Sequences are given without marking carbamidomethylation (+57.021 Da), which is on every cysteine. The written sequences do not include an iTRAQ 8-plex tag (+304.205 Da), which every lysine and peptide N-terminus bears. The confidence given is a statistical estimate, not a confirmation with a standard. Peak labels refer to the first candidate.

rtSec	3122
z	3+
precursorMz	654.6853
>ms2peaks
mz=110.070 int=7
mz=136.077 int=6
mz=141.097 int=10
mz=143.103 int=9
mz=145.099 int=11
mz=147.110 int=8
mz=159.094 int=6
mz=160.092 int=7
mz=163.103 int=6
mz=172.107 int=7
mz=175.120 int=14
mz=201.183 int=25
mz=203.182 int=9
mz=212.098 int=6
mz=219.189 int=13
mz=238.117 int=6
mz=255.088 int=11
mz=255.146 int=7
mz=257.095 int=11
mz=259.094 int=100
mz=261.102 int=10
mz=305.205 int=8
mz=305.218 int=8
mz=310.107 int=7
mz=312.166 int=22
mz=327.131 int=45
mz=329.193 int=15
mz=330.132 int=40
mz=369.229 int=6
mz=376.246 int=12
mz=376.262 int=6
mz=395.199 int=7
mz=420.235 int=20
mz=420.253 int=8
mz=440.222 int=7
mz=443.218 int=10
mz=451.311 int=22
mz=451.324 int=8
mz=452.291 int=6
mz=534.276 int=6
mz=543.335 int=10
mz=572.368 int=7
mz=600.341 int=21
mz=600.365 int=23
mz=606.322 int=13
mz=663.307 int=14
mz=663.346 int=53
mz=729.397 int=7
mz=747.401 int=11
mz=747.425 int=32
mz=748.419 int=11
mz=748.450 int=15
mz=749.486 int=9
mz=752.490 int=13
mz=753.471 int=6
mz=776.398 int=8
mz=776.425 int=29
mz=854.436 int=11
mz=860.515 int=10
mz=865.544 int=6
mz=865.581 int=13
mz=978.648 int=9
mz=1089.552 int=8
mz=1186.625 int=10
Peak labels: y1 +R = 175.12, y3 +PG = 329.19, y5 +TL = 543.34, y6 +G = 600.34, y7 +F = 747.43, y8 +L = 860.52, y10 +ND = 1089.55, y11 +P = 1186.63, b1 +D = 420.24, b2 +W = 606.32, b3 +G = 663.35, b4 +I = 776.43, y3-NH3 = 312.17, y7-H2O = 729.40, int. PND = 327.13, Imm-W = 159.09
Putative peptide: DWGIPNDLFGTLPGR (0.99)
Formula: C83[13C]7H136N23[15N]O25
Calculated mass: 1961.0314 Da
Measured neutral mass: 1961.034 Da
Order not fixed by the main ion series: N6-D7, T11-L12, P13-G14

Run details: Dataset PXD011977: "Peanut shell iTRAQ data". In terms of species, the sample is from Arachis hypogaea. Experimental condition: run type: fraction series; material: shell; extract: high-pH reversed-phase peptide fraction; itraq channels: mixed treatment conditions. Digestion was done with trypsin. Data acquired on TripleTOF 5600.